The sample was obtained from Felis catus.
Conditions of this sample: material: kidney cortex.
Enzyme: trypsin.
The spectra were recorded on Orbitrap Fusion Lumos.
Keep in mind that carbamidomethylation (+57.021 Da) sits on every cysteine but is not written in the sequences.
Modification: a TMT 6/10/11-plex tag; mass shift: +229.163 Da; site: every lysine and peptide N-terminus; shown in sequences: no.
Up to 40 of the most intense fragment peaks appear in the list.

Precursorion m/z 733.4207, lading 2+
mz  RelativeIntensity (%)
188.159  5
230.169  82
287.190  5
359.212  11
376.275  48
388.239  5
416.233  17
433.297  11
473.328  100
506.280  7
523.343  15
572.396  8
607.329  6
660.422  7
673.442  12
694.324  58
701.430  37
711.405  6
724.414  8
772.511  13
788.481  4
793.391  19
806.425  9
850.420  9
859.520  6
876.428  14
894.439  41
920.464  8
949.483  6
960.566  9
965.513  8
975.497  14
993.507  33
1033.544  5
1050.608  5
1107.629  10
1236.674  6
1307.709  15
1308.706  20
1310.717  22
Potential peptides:
- GEYDVTVPK | 0.90
Theoretical neutral mass: 1464.8230 Da | Residues the ladder does not order: Y3-D4
Identified fragments:
mz,ion
473.328,y2
230.169,intact tag
694.324,b4
376.275,y1
894.439,b6
993.507,b7
793.391,b5
416.233,b2
876.428,b6-H2O
975.497,b7-H2O
772.511,y5
673.442,y4
965.513,a7
572.396,y3
724.414,precursor-H2O²⁺
287.190,b1
1050.608,y7
388.239,a2